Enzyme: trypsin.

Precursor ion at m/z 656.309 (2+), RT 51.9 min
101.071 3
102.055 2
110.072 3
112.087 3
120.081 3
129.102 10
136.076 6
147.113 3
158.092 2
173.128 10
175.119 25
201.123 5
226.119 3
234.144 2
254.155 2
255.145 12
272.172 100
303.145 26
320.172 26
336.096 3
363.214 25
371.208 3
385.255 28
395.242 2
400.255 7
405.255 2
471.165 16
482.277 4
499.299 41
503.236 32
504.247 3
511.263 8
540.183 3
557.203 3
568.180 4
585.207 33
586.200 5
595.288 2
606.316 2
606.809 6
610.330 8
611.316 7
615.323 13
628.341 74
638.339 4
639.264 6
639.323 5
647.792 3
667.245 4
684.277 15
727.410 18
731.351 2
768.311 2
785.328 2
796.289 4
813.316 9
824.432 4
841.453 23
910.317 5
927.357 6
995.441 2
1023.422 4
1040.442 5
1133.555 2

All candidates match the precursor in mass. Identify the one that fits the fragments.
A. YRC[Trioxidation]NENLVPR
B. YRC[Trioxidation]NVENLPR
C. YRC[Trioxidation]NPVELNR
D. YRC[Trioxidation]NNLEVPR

(B)
b and y ions that find a matching peak: 8 for A, 14 for B, 6 for C and 8 for D.

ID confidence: probable
Fragment assignments: 175.119: y(1) | 272.172: y(2) | 385.255: y(3) | 499.299: y(4) | 628.341: y(5) | 727.410: y(6) | 841.453: y(7) | 320.172: b(2) | 471.165: b(3) | 585.207: b(4) | 684.277: b(5) | 813.316: b(6) | 927.357: b(7) | 1040.442: b(8) | 158.092: y(1)-NH3 | 255.145: y(2)-NH3 | 482.277: y(4)-NH3 | 610.330: y(5)-H2O | 611.316: y(5)-NH3 | 824.432: y(7)-NH3 | 303.145: b(2)-NH3 | 568.180: b(4)-NH3 | 667.245: b(5)-NH3 | 796.289: b(6)-NH3 | 1023.422: b(8)-NH3 | 785.328: a(6) | 647.792: precursor-NH3++ | 102.055: E immonium | 112.087: R-NH3 immonium | 136.076: Y immonium